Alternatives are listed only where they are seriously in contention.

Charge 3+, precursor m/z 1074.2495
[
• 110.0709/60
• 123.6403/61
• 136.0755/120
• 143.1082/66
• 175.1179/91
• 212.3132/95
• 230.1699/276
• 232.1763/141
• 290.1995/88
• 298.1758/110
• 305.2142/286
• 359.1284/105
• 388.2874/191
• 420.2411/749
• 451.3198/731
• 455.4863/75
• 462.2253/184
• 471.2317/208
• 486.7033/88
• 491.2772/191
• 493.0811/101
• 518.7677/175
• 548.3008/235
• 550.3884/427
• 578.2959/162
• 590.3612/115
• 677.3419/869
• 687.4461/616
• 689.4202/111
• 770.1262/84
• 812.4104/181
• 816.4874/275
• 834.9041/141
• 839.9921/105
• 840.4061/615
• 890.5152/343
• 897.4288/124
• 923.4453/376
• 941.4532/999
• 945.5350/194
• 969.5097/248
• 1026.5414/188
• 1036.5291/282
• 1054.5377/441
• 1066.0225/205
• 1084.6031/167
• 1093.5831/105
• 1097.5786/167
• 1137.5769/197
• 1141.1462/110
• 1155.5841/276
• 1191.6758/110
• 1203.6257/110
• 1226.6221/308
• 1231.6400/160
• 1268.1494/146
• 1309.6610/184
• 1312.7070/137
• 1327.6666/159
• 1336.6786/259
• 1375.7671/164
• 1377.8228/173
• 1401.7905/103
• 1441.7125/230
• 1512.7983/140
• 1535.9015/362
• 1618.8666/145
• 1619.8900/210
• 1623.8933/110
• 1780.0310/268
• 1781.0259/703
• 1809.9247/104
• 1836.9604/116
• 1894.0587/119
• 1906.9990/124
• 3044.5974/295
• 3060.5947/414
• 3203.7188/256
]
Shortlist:
* (+304.21)-DAGEYTITATNPFGTK(+304.21)EEHVK(+304.21) (prob. 0.99)
PTMs: a TMTpro tag on the N-terminus, a TMTpro tag on K16 and a TMTpro tag on K21; Chemical formula: C125[13C]21H229N29[15N]6O45; Theoretical neutral mass: 3219.7233 Da; Precursor error: +1.0 ppm; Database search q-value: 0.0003; Taxon: Mus musculus; Precursor neutral mass: 3219.727 Da; Order taken from the database: P12-F13, G14-T15
Marked peaks: 941.4532 is b6, 677.3419 is b4, 420.2411 is b1, 451.3198 is y1, 687.4461 is y3, 840.4061 is b5, 1054.5377 is b7, 550.3884 is y2, 923.4453 is b6-H2O, 1535.9015 is y8, 890.5152 is y10++, 1226.6221 is b9, 305.2142 is whole tag, 1036.5291 is b7-H2O, 1155.5841 is b8, 816.4874 is y4, 1780.0310 is y10, 548.3008 is b3, 1441.7125 is b11, 1137.5769 is b8-H2O, 945.5350 is y5, 491.2772 is b2, 1026.5414 is a7, 1309.6610 is b10-H2O, 812.4104 is a5, 1377.8228 is y6, 1327.6666 is b10, 136.0755 is Y immonium, 1894.0587 is y11, 689.4202 is y6++, 110.0709 is H immonium

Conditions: This one is from Mus musculus. Digested with trypsin. The peptides were measured on Orbitrap Fusion Lumos.